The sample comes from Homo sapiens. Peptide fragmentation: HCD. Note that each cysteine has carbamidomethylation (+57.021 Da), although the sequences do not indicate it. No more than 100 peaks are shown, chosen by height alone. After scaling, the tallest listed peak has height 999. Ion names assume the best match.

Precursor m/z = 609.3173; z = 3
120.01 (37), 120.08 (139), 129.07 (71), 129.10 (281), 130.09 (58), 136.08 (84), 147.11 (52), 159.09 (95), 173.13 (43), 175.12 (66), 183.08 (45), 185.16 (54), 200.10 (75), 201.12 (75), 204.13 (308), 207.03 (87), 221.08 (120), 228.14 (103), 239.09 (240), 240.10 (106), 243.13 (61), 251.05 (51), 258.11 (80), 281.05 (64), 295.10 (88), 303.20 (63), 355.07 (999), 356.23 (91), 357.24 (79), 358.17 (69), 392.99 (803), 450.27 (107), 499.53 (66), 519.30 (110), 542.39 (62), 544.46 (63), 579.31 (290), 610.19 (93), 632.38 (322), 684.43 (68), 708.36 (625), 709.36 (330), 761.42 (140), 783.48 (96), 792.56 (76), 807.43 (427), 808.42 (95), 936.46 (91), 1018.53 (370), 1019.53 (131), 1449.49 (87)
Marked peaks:
* 147.11 = y1 +K
* 204.13 = y2 +G
* 303.20 = y3 +V
* 450.27 = y4 +F
* 579.31 = y5 +E
* 708.36 = y6 +E
* 807.43 = y7 +V
* 936.46 = y8 +E
* 356.23 = b3 +KVQ
* 519.30 = b4 +Y
* 632.38 = b5 +L
* 761.42 = b6 +E
* 1018.53 = b8 +QE
* 129.10 = y1-H2O
* 130.09 = y1-NH3
* 228.14 = int(VQ)
* 240.10 = int(EQ-H2O)
* 243.13 = int(LE)
* 258.11 = int(EQ)
* 120.08 = immonium F
* 136.08 = immonium Y
* 709.36 = y6 iso1
* 1019.53 = b8 iso1
Candidates:
  KVQYLEQEVEEFVGK selected as M+1 (probable, 90%)
Mods: none
Calculated mass: 1823.9305 Da
Protein match: BAG family molecular chaperone regulator 4 (BAG4, O95429)
Protein positions: 389-403
Organism: Homo sapiens
Observed mass: 1824.930 Da (M+1 peak)
Order taken from the database: K1-Q3